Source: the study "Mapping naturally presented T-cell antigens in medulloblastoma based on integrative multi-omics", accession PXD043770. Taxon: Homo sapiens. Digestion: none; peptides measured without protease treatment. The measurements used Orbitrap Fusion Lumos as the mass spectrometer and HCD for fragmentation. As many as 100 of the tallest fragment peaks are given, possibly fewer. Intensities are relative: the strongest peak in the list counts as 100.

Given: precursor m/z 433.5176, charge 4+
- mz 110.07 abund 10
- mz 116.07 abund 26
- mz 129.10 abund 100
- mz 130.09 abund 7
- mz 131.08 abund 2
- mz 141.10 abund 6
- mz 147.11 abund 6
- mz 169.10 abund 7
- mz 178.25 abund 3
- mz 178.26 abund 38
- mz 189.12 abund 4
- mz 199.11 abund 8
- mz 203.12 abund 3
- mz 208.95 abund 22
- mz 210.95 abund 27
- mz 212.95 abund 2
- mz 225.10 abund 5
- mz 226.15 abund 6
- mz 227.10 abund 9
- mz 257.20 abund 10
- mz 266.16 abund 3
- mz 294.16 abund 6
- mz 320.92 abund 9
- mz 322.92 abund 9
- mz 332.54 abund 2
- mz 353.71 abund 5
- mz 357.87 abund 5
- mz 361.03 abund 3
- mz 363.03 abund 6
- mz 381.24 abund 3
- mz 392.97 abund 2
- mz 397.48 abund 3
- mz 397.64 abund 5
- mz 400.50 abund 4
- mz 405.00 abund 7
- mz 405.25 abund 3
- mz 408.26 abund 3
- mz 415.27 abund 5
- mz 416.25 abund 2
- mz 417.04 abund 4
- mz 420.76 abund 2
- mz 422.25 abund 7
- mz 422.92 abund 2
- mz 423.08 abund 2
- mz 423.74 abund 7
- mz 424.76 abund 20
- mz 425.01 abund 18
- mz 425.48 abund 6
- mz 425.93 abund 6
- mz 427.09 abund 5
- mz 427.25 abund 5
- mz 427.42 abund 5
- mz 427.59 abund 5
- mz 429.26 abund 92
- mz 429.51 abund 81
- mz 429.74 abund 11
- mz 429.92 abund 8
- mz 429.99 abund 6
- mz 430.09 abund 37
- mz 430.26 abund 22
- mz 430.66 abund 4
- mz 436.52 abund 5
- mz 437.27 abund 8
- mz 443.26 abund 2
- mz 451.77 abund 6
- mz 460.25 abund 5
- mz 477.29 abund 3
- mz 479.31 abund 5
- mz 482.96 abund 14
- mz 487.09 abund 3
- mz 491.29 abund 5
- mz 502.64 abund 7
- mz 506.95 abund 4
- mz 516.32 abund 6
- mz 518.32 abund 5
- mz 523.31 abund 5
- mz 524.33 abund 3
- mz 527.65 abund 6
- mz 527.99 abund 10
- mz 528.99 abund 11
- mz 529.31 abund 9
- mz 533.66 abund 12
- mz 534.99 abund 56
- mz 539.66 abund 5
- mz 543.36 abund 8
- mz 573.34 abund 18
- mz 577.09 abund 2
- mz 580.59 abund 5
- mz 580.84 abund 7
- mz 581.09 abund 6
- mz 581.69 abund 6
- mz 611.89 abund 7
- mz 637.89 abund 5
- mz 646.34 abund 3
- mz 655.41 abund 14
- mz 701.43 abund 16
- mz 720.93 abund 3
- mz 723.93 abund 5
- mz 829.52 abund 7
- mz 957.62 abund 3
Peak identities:
116.07 y1
460.25 y4
573.34 y5
701.43 y6
829.52 y7
415.27 y7^2+
957.62 y8
479.31 y8^2+
543.36 y9^2+
611.89 y10^2+
408.26 y10^3+
655.41 y11^2+
437.27 y11^3+
723.93 y12^2+
482.96 y12^3+
534.99 y14^3+
422.25 b4
646.34 b6
451.77 b8^2+
169.10 b2-NH3
203.12 b4-NH3^2+
443.26 b8-NH3^2+
257.20 a3
429.26 precursor-NH3^4+
294.16 GVH internal
110.07 H immonium
429.51 precursor-NH3^4+ isotope
Peptide: KGVHSHKKKKIRTSP
Estimated probability: 99%
Other contenders: none found
Monoisotopic mass: 1730.0428 Da
Precursor error: -0.8 ppm
Share of listed intensity explained: 41%
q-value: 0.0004
Observed mass: 1730.041 Da
Residues the ladder does not order: G2-V3, R12-S14